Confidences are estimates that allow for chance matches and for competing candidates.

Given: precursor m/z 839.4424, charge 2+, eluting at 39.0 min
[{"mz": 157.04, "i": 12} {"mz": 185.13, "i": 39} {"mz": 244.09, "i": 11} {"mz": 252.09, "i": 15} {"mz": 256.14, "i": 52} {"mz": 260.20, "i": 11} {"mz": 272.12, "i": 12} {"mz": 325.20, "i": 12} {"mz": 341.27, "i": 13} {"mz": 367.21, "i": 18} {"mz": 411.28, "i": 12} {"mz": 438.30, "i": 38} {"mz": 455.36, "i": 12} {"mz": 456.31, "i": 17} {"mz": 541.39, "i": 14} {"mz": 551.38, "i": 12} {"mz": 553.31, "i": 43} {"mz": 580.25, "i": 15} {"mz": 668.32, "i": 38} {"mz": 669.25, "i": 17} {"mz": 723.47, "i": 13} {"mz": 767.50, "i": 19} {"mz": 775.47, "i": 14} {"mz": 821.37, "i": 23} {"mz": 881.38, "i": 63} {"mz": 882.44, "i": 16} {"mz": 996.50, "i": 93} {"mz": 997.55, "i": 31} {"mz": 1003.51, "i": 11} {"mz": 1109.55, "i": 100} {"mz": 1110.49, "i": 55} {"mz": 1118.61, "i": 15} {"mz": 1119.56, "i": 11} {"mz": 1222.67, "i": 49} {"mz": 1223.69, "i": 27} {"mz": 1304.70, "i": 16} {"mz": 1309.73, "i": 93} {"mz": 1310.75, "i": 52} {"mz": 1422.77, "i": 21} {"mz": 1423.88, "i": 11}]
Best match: LAALSLLDNVDYQSR
Assignment confidence: firm, 99%
Other candidates: none
PTMs: none | Error: -1.8 ppm | Explained intensity: 82% | Cleavages seen: 10 of 14 | Measured neutral mass: 1676.870 Da
Annotation: y1-H2O+ or a2+ at 157.04, b2+ at 185.13, y2-H2O+ at 244.09, b3+ at 256.14, a4+ at 341.27, b5-H2O+ at 438.30, b5+ at 456.31, a6+ at 541.39, b6-H2O+ at 551.38, y4+ at 553.31, y5+ at 668.32, y5+ isotope at 669.25, y6+ at 767.50, y7+ at 881.38, y7+ isotope at 882.44, y8+ at 996.50, y8+ isotope at 997.55, y9+ at 1109.55, y9+ isotope at 1110.49, y10+ at 1222.67, y10+ isotope at 1223.69, y11+ at 1309.73, y11+ isotope at 1310.75, y12+ at 1422.77, y12+ isotope at 1423.88

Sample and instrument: Enzyme used for proteolysis: trypsin. The peptide ions were fragmented by HCD; the mass spectrometer was Orbitrap Fusion Lumos. MS2 resolution: low (0.5 m/z tolerance).